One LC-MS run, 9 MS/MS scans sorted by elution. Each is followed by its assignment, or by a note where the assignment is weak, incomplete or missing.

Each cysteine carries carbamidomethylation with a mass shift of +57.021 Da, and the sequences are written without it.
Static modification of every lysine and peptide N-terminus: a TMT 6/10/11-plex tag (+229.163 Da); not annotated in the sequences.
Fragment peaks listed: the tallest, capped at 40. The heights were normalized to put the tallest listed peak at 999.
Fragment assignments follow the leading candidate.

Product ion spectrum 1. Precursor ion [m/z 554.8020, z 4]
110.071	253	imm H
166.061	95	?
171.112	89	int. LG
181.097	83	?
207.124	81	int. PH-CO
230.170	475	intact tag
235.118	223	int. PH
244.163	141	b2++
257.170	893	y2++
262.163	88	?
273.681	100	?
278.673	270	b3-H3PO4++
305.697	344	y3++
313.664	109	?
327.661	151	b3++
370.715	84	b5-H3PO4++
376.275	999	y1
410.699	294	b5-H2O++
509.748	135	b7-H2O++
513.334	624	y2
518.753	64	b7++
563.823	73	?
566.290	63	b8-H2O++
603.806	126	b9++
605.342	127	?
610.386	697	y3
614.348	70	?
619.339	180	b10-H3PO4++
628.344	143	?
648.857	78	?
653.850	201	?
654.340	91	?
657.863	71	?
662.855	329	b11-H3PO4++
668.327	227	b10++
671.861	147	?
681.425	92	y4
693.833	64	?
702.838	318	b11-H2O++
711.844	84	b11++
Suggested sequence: TRS[+79.9663]PSPTLGESLAPHK
Certainty: 90%
PTMs: phosphorylation on S3 | Calculated mass: 2215.1768 Da | Matched intensity: 82%

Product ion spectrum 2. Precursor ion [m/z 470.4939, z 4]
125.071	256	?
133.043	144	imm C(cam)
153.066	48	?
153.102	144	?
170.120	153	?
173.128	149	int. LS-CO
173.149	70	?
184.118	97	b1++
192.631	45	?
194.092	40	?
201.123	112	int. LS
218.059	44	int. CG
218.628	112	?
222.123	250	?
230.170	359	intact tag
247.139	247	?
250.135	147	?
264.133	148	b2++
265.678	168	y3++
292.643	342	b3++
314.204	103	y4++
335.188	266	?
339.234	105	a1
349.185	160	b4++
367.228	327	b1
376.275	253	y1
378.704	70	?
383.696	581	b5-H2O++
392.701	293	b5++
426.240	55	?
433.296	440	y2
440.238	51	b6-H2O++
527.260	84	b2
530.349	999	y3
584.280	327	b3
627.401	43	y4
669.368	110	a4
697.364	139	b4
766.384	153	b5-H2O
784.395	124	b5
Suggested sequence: HCGLSLSST[+79.9663]PPGK
Certainty: 55%
Close rivals: HCGLSLS[+79.9663]STPPGK 20%; HCGLSLSS[+79.9663]TPPGK 15%; HCGLS[+79.9663]LSSTPPGK 10%

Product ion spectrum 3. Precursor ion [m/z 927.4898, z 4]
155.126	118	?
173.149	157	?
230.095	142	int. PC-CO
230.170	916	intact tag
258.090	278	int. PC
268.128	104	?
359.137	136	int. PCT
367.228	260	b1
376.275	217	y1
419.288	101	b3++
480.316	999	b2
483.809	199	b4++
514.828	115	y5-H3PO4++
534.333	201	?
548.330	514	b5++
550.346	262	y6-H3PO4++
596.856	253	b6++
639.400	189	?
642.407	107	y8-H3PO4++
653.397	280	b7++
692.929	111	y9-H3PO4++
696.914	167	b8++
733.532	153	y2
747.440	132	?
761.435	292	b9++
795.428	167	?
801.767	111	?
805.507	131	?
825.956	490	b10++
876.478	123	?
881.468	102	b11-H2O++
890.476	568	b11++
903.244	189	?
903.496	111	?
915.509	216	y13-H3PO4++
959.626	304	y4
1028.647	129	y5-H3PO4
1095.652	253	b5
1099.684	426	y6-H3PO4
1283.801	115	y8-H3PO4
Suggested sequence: HIKEEPLSEEEPCTSTAIAS[+79.9663]PEKK
Certainty: 99%
PTMs: phosphorylation on S20 | Calculated mass: 3705.9348 Da | Matched intensity: 82%

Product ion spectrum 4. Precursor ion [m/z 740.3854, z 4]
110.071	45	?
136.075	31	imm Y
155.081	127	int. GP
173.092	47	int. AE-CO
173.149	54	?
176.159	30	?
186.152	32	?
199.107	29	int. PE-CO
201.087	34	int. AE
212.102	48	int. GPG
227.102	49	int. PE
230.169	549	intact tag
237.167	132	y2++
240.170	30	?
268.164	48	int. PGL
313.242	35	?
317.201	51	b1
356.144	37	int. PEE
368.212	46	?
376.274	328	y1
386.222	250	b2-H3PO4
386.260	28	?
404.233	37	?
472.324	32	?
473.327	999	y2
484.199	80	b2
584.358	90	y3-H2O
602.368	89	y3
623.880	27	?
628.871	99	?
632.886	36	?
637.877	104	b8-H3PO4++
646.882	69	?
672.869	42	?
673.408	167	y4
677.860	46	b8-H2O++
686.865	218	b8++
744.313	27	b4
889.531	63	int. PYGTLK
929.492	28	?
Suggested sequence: SS[+79.9663]PYGTLKPEEM[+15.9949]SGPGLAEPK
Certainty: 80%

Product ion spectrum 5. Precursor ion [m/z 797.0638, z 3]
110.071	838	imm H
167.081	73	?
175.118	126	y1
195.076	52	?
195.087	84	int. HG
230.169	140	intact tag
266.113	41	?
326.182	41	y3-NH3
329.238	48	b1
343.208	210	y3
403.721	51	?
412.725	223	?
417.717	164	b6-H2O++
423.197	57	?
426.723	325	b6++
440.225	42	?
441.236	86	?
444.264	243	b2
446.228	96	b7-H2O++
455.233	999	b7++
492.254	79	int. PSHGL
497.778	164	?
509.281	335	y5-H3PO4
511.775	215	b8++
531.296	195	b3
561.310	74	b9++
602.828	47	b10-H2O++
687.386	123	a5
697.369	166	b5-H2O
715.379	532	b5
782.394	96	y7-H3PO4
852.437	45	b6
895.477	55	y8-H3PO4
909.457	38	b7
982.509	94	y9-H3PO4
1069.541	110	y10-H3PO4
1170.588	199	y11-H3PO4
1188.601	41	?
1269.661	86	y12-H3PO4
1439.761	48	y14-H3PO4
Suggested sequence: VDSPSHGLVTSSLCIPS[+79.9663]PAR
Certainty: 99%
PTMs: phosphorylation on S17 | Calculated mass: 2388.1712 Da | Matched intensity: 88%

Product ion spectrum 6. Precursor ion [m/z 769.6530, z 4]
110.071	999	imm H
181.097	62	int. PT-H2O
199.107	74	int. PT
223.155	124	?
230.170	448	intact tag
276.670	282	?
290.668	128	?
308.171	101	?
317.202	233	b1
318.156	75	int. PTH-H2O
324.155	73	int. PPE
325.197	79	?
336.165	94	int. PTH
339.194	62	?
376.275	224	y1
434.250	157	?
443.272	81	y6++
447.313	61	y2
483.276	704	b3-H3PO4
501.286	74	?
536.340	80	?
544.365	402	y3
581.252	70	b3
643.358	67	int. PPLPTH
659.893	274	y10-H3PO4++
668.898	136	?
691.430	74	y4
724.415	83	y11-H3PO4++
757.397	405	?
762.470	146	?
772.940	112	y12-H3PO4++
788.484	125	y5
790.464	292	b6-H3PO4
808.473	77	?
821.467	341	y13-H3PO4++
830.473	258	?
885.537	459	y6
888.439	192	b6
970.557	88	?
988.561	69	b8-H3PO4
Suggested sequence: SPS[+79.9663]PPLPTHIPPEPPRT[+79.9663]PPFPAK
Certainty: 98%
PTMs: phosphorylation on S3 and phosphorylation on T17 | Calculated mass: 3074.5801 Da | Matched intensity: 72%

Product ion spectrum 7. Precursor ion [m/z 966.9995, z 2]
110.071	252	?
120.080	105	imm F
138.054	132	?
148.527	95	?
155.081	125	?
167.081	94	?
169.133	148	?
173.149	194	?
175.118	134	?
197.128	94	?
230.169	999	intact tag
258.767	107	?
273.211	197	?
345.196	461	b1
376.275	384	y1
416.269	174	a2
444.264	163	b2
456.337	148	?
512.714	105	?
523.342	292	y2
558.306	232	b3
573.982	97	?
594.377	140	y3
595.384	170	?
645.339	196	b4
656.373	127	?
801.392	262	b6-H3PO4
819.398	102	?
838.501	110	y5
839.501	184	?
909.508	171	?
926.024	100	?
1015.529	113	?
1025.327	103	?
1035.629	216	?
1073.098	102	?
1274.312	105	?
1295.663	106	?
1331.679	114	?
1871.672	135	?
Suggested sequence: DVNSSS[+79.9663]PVMLAFK
Certainty: 70%
Close rivals: DVNSS[+79.9663]SPVMLAFK 25%

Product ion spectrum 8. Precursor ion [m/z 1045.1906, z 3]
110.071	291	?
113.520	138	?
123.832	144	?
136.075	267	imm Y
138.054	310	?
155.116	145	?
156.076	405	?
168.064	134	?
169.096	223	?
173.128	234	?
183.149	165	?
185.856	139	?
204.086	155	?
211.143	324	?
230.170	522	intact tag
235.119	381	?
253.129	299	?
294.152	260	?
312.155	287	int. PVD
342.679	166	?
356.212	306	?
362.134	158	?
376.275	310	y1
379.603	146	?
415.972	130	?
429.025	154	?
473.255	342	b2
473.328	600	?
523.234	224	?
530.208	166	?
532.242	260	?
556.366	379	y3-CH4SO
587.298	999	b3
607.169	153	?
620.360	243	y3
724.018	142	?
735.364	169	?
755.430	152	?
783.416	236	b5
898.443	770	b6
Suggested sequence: NENPVDYTVQIPPSTTYAIT[+79.9663]PM[+15.9949]K
Certainty: 70%
Close rivals: NENPVDY[+79.9663]TVQIPPSTTYAITPM[+15.9949]K 10%

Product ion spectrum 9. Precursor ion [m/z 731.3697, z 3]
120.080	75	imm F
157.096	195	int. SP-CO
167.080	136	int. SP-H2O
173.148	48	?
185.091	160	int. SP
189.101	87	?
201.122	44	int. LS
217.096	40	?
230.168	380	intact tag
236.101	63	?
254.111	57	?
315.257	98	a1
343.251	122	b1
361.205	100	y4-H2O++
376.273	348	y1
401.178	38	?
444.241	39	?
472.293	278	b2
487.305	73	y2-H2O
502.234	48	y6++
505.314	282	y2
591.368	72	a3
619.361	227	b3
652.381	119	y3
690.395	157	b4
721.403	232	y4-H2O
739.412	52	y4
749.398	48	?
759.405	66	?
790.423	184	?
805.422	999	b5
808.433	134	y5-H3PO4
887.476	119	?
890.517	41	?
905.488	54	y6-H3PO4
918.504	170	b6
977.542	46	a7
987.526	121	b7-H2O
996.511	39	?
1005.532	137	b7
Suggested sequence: IEFADLSPSPS[+79.9663]SFEK
Certainty: 60%
Close rivals: IEFADLSPSPSS[+79.9663]FEK 35%

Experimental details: Sample origin: Homo sapiens. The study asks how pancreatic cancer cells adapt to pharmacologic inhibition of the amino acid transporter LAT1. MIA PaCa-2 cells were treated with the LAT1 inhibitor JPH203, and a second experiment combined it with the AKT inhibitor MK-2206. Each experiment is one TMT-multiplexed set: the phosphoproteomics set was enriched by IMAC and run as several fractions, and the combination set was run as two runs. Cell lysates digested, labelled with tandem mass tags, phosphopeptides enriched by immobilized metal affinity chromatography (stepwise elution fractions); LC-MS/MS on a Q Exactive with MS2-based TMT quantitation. Digest: trypsin. Run on Q Exactive.